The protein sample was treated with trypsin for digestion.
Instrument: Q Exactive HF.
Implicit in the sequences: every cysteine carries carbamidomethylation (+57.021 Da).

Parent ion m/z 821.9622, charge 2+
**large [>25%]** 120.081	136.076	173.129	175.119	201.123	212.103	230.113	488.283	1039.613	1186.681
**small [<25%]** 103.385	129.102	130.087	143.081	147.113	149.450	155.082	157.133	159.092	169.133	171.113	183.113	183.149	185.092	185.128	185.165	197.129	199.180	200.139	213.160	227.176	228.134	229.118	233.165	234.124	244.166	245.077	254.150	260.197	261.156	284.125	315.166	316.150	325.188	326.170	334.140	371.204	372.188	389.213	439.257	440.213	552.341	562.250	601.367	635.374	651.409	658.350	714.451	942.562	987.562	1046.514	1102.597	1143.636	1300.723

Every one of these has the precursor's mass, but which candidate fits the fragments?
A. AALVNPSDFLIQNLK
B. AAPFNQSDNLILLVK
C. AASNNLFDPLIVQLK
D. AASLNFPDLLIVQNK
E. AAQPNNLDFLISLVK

Candidate D. In terms of matched b and y ions, the counts are 3 for A, 2 for B, 4 for C, 12 for D and 2 for E.

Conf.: high, 99%
Ions assigned:
147.113,y1 +K
261.156,y2 +N
389.213,y3 +Q
488.283,y4 +V
601.367,y5 +I
714.451,y6 +L
942.562,y8 +DL
1039.613,y9 +P
1186.681,y10 +F
1300.723,y11 +N
143.081,b2 +AA
230.113,b3 +S
129.102,y1-H2O
130.087,y1-NH3
371.204,y3-H2O
372.188,y3-NH3
212.103,b3-H2O
325.188,b4-H2O
440.213,b5-NH3
173.129,internal SL-CO
183.113,internal SL-H2O
185.165,internal IV-CO
199.180,internal LL-CO
200.139,internal LN-CO
201.123,internal SL
213.160,internal IV
227.176,internal LL
228.134,internal LN
229.118,internal DL
315.166,internal SLN
326.170,internal PDL
439.257,internal PDLL
552.341,internal PDLLI
651.409,internal PDLLIV
120.081,Imm-F